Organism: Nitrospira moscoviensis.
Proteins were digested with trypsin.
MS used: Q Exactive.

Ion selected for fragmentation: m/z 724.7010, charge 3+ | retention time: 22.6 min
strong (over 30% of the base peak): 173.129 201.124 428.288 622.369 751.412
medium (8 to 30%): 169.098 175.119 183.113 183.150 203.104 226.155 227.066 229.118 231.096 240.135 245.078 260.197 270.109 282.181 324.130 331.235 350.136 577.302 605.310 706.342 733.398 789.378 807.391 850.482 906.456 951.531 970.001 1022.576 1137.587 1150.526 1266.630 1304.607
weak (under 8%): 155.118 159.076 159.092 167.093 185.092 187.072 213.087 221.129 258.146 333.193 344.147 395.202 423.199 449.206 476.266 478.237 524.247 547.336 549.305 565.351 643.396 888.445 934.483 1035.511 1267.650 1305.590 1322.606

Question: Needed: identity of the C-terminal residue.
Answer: K (lysine).

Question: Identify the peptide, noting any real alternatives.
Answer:
1. KEGYVETVEDATVEGHPALK, probability 99%

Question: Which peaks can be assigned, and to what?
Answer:
159.076,EG-CO internal
169.098,PA internal
173.129,TV-CO internal
183.113,TV-H2O internal
187.072,EG internal
201.124,TV internal
203.104,ET-CO internal
213.087,ET-H2O internal
227.066,ED-H2O internal
229.118,VE internal
231.096,ET internal
240.135,b2-H2O
245.078,ED internal
258.146,b2
260.197,y2
282.181,PAL internal
324.130,EGH internal
331.235,y3
344.147,VED internal
350.136,EGY internal
423.199,VEGH internal
428.288,y4
449.206,EGYV internal
476.266,y9++
478.237,b4
549.305,a5
565.351,y5
577.302,b5
622.369,y6
706.342,b6
733.398,y7-H2O
751.412,y7
789.378,b7-H2O
807.391,b7
850.482,y8
888.445,b8-H2O
906.456,b8
951.531,y9
1022.576,y10
1035.511,b9
1137.587,y11
1150.526,b10
1266.630,y12
1304.607,b12-H2O
1305.590,b12-NH3
1322.606,b12

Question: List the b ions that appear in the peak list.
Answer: b2, b4, b5, b6, b7, b8, b9, b10 and b12.

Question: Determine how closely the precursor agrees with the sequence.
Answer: Error in ppm: +3.0 (calculated m/z 724.6988).

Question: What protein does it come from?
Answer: Small ribosomal subunit protein uS8 (rpsH, A0A0K2G9M0), residues 41 to 60.